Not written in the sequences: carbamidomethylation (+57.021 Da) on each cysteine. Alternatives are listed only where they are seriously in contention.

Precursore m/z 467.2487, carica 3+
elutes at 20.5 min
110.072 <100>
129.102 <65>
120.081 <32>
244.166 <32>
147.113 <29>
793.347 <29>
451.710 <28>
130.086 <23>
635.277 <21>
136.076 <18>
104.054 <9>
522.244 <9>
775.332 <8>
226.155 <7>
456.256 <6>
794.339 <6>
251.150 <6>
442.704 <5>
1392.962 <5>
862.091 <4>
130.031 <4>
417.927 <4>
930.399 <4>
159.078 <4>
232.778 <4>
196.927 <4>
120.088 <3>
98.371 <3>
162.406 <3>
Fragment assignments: y1+ (147.113), y2+ (244.166), b5+ (635.277), b7+ (793.347), b8+ (930.399), b9++ (522.244), y1-H2O+ (129.102), y1-NH3+ (130.086), y2-H2O+ (226.155), b7-H2O+ (775.332), int(GT) (159.078), int(HL) (251.150), immonium H (110.072), immonium F (120.081)
Candidate peptides:
1. FRDTDGTHLLPK [firm, 99%]
Chemical formula: C62H98N18O19; Mass error: -0.9 ppm; Backbone bonds with an ion: 6 of 11; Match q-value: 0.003; Source protein: 6-phosphogluconate dehydrogenase, decarboxylating (6PGD, C0H9U3); Position in protein: 242-253; Protein's organism: Salmo salar; Residues the ladder does not order: F1-D5, G6-T7

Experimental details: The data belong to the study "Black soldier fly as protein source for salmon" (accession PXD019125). The biological material was derived from Salmo salar. The sample: material: skin mucus; time: 7 weeks of feeding. Proteolysis was carried out with trypsin. Measured on Q Exactive (HCD).